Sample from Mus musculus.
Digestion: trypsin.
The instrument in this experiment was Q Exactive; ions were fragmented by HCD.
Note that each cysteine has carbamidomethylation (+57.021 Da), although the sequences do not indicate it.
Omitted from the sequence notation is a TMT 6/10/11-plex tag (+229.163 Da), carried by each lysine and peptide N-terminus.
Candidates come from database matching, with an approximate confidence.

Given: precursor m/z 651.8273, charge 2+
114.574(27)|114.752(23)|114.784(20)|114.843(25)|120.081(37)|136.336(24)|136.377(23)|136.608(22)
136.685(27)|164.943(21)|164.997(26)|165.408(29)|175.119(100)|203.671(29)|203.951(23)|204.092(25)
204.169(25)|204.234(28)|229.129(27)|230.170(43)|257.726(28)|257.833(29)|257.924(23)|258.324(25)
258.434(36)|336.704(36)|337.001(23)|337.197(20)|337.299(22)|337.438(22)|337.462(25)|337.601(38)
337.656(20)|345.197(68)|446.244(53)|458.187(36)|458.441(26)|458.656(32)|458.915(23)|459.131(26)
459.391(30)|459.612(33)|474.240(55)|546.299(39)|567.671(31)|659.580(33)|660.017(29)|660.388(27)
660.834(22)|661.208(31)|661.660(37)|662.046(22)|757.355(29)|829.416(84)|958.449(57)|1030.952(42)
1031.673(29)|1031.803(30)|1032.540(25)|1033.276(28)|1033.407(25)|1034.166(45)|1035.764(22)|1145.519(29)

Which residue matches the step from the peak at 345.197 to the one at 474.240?
The distance between the peaks is 129.043, which fits the residue mass of glutamate (E), 129.043.

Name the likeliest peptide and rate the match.
DEPGEGSGVAR
Confidence: very high

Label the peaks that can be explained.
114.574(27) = n/a|114.752(23) = n/a|114.784(20) = n/a|114.843(25) = n/a|120.081(37) = n/a|136.336(24) = n/a|136.377(23) = n/a|136.608(22) = n/a
136.685(27) = n/a|164.943(21) = n/a|164.997(26) = n/a|165.408(29) = n/a|175.119(100) = y1|203.671(29) = n/a|203.951(23) = n/a|204.092(25) = n/a
204.169(25) = n/a|204.234(28) = n/a|229.129(27) = y2-NH3|230.170(43) = cleaved tag|257.726(28) = n/a|257.833(29) = n/a|257.924(23) = n/a|258.324(25) = n/a
258.434(36) = n/a|336.704(36) = n/a|337.001(23) = n/a|337.197(20) = n/a|337.299(22) = n/a|337.438(22) = n/a|337.462(25) = n/a|337.601(38) = n/a
337.656(20) = n/a|345.197(68) = b1|446.244(53) = a2|458.187(36) = n/a|458.441(26) = n/a|458.656(32) = n/a|458.915(23) = n/a|459.131(26) = n/a
459.391(30) = n/a|459.612(33) = n/a|474.240(55) = b2|546.299(39) = y6|567.671(31) = n/a|659.580(33) = n/a|660.017(29) = n/a|660.388(27) = n/a
660.834(22) = n/a|661.208(31) = n/a|661.660(37) = n/a|662.046(22) = n/a|757.355(29) = b5|829.416(84) = y9|958.449(57) = n/a|1030.952(42) = n/a
1031.673(29) = n/a|1031.803(30) = n/a|1032.540(25) = n/a|1033.276(28) = n/a|1033.407(25) = n/a|1034.166(45) = n/a|1035.764(22) = n/a|1145.519(29) = n/a

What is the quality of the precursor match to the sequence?
m/z (calc) = 651.8280; error = -1.1 ppm.

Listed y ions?
y1, y6 and y9.